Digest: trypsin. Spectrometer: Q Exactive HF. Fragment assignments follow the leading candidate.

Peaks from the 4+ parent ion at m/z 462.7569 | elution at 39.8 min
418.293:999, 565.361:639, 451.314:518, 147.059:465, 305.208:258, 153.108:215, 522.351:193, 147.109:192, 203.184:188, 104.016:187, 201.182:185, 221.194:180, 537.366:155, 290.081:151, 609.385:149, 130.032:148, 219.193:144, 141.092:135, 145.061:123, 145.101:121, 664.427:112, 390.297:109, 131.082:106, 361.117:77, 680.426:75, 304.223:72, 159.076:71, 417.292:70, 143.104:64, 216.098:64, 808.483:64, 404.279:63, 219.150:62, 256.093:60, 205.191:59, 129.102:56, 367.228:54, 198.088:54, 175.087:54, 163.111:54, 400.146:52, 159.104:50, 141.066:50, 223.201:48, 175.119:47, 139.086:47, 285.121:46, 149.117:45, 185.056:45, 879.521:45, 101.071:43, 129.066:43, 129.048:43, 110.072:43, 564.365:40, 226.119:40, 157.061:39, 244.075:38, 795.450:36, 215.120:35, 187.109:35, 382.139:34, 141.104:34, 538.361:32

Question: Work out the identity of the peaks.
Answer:
451.314  y1 +K[iTRAQ8plex]
522.351  y2 +A
609.385  y3 +S
680.426  y4 +A
795.450  y5 +D
418.293  b1 +[iTRAQ8plex]-L
565.361  b2 +F
390.297  a1
537.366  a2
198.088  internal SGA-H2O
216.098  internal SGA
305.208  tag ion

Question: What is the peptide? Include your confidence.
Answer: {"[iTRAQ8plex]-LFISGAC[Carbamidomethyl]DASAK[iTRAQ8plex]": "99%"}

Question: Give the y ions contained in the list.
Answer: y1, y2, y3, y4 and y5.